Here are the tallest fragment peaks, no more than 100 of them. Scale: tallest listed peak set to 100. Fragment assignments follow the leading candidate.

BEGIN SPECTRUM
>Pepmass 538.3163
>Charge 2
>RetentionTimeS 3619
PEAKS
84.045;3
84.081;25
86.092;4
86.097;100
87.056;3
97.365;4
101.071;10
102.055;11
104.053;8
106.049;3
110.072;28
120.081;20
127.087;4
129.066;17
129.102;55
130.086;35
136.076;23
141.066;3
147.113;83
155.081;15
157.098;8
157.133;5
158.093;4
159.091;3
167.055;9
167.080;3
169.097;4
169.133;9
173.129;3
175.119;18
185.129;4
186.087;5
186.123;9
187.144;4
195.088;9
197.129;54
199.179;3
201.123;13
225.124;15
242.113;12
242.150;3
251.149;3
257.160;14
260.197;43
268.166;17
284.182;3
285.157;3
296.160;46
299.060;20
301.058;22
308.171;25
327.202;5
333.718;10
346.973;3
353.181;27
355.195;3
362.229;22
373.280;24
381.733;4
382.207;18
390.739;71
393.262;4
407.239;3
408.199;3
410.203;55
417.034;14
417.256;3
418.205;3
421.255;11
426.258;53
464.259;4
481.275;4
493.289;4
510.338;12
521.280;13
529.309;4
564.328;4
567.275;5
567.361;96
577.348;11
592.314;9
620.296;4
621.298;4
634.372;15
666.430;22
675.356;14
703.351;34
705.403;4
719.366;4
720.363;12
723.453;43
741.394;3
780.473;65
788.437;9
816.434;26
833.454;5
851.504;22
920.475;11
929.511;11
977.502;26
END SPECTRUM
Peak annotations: 84.045 (a1); 84.081 (imm(K-NH3)); 86.097 (imm(L/I)); 101.071 (imm(Q)); 110.072 (imm(H)); 129.066 (int. AG); 129.102 (y1-H2O); 130.086 (y1-NH3); 147.113 (y1); 157.098 (int. GV); 157.133 (int. LA-CO); 185.129 (int. LA); 186.087 (int. AGG); 195.088 (int. GH); 197.129 (a2); 225.124 (b2); 242.150 (int. LAG); 251.149 (int. HL); 260.197 (y2); 268.166 (a3); 284.182 (y5 2+); 285.157 (int. AGGV); 296.160 (b3); 308.171 (int. GHL); 333.718 (y6 2+); 353.181 (b4); 362.229 (y7 2+); 373.280 (y3); 382.207 (a5); 390.739 (y8 2+); 407.239 (int. VGHL); 410.203 (b5); 421.255 (int. GHLL); 426.258 (y9 2+); 510.338 (y4); 529.309 (precursor-H2O 2+); 567.361 (y5); 666.430 (y6); 675.356 (a8); 703.351 (b8); 723.453 (y7); 780.473 (y8); 788.437 (a9); 816.434 (b9); 851.504 (y9)
Top hit: (pyro)-QLAGGVGHLLK
Est. probability: 0.99
Modified residues: cyclisation to pyroglutamate on the N-terminus
Monoisotopic mass: 1074.6186 Da
Share of listed intensity explained: 74%
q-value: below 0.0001
From protein: Dihydrolipoyl dehydrogenase (Pden_0611, A1AZM9)
Organism: Paracoccus denitrificans
Observed mass: 1074.618 Da
Residues whose order the peaks leave open: Q1-L2

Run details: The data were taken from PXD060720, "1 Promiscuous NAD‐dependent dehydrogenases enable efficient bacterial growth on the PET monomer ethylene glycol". The sample originates from Paracoccus denitrificans SD1. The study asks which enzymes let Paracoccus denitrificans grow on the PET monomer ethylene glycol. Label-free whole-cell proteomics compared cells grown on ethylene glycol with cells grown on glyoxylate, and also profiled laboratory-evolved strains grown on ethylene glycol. Sample details: material: cells. The protease used was trypsin. Peptides were fragmented with HCD and the spectra were recorded on Orbitrap Exploris 480.